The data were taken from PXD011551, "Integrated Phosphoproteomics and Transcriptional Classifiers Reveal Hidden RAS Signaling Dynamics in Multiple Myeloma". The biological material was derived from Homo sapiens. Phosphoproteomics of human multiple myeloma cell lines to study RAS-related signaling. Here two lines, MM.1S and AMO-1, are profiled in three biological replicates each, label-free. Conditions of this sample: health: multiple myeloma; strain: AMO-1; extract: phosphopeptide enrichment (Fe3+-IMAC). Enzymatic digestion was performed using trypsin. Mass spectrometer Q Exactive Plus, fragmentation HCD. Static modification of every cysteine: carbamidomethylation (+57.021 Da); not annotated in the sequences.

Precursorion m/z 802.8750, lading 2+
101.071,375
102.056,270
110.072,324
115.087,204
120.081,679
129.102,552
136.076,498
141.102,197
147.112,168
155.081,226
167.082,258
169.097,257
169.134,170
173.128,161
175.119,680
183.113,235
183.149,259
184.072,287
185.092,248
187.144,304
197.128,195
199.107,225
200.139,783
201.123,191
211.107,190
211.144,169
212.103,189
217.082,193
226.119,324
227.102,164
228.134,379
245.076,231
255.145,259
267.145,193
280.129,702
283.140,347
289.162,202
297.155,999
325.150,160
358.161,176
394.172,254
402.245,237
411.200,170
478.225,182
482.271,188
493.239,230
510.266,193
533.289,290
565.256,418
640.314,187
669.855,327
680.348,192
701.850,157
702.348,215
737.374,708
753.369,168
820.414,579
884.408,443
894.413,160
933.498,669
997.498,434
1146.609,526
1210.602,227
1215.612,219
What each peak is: y1 175.119, y2 289.162, y3 402.245, y4 533.289, y5 680.348, y6 737.374, y7 884.408, y8 997.498, y11 1210.602, b2 228.134, y7-64 820.414, y8-64 933.498, y11-64 1146.609, y12-98^2 640.314, b2-17 211.107, b3-98 297.155, b5-98 411.200, b6-98 510.266, a2 200.139, Imm-F 120.081
Top candidate: NLS[Phospho]GGVLM[Oxidation]GFMLNR
Probability correct: 90%
Molecular formula: C65H110N19O22PS2
Theoretical neutral mass: 1603.7252 Da
Explained intensity: 44%
Cleavages seen: 10 of 13
Precursor neutral mass: 1603.735 Da
Order not fixed by the main ion series: N1-L2, G4-V6